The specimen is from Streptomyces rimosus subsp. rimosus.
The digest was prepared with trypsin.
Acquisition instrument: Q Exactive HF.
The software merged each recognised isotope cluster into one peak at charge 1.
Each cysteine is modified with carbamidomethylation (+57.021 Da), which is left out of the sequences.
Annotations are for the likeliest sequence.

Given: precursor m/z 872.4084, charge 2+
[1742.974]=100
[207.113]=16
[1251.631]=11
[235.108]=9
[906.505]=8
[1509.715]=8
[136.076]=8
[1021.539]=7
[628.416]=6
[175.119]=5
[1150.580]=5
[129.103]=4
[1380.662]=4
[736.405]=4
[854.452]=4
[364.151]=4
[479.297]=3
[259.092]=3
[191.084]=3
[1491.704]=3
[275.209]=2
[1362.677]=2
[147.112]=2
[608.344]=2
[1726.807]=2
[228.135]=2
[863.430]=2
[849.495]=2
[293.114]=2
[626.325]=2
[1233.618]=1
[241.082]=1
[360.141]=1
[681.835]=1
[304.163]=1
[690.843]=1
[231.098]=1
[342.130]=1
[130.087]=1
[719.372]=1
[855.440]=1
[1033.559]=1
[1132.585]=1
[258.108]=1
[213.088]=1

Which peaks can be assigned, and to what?
y1 +K (147.112) | y2 +K (275.209) | y4 +GF (479.297) | y5 +E (608.344) | y6 +Q (736.405) | y7 +I (849.495) | y8 +G (906.505) | y9 +D (1021.539) | y10 +E (1150.580) | y11 +T (1251.631) | y11++ (626.325) | y12 +E (1380.662) | y12++ (690.843) | y13 +E (1509.715) | b2 +AY (235.108) | b3 +E (364.151) | y1-H2O (129.103) | y1-NH3 (130.087) | y6-NH3 (719.372) | y10-H2O (1132.585) | y11-H2O (1233.618) | y12-H2O (1362.677) | y12-H2O++ (681.835) | y13-H2O (1491.704) | a2 (207.113) | internal ET-H2O (213.088) | internal ET (231.098) | internal EE-H2O (241.082) | internal QE (258.108) | internal EE (259.092) | internal YE (293.114) | internal EET-H2O (342.130) | internal EET (360.141) | Y immonium (136.076)

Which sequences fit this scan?
1. AYEETEDGIQEGFKK (prob. 99%)

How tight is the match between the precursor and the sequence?
Computed m/z 872.4072, giving +1.3 ppm error.